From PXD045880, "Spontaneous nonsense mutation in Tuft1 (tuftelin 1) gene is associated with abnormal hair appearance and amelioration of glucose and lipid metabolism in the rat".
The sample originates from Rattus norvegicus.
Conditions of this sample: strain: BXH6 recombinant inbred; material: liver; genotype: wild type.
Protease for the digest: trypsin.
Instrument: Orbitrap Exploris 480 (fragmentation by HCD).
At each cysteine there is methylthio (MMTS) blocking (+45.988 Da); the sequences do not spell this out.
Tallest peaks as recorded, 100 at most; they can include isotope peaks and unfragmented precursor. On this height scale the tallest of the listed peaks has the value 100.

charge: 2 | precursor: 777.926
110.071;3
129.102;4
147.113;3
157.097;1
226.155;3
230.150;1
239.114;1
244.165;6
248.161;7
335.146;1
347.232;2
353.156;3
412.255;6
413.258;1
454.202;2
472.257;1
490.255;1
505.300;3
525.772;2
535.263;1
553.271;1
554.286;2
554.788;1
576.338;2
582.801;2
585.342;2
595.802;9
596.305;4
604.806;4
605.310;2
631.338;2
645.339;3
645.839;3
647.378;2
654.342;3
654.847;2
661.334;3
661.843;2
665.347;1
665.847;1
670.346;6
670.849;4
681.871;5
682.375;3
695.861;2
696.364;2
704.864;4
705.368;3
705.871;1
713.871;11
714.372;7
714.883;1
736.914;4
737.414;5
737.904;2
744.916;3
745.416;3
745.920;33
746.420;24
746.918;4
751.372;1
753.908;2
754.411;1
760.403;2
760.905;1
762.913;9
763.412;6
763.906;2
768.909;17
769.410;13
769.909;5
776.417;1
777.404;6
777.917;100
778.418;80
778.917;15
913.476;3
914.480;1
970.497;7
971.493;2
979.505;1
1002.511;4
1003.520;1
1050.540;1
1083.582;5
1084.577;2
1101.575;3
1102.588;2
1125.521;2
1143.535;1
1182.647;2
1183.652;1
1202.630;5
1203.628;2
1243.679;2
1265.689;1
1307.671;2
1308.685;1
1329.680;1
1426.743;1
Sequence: KPM[+15.9949]VLGHEAAGTVTK [0.90]
Theoretical neutral mass: 1553.8236 Da
Explained intensity: 80%
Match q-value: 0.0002
Taxon: Rattus norvegicus
Precursor neutral mass: 1553.837 Da
Order taken from the database: H7-E8
Marked peaks:
110.071 immonium H
129.102 y1-H2O+
147.113 y1+
226.155 b2+
230.150 y2-H2O+
248.161 y2+
347.232 y3+
472.257 b4+
490.255 b9++
505.300 y5+
525.772 b10++
554.286 b11++
554.788 b11++ M+1
576.338 y6+
585.342 b5+
595.802 b12-H2O++
596.305 b12-H2O++ M+1
604.806 b12++
605.310 b12++ M+1
645.339 b13-H2O++
645.839 b13-H2O++ M+1
647.378 y7+
654.342 b13++
654.847 b13++ M+1
665.347 y13++
665.847 y13++ M+1
681.871 y14-CH4SO++
682.375 y14-CH4SO++ M+1
695.861 b14-H2O++
696.364 b14-H2O++ M+1
704.864 b14++
705.368 b14++ M+1
705.871 b14++ M+2
713.871 y14++
714.372 y14++ M+1
745.920 prec-CH4SO++
746.420 prec-CH4SO++ M+1
746.918 prec-CH4SO++ M+2
768.909 prec-H2O++
769.410 prec-H2O++ M+1
769.909 prec-H2O++ M+2
777.917 prec++
778.418 prec++ M+1
778.917 prec++ M+2
913.476 y9+
914.480 y9+ M+1
970.497 y10+
971.493 y10+ M+1
979.505 b9+
1050.540 b10+
1083.582 y11+
1084.577 y11+ M+1
1182.647 y12+
1183.652 y12+ M+1
1243.679 b13-CH4SO+
1265.689 y13-CH4SO+
1307.671 b13+
1308.685 b13+ M+1
1329.680 y13+
1426.743 y14+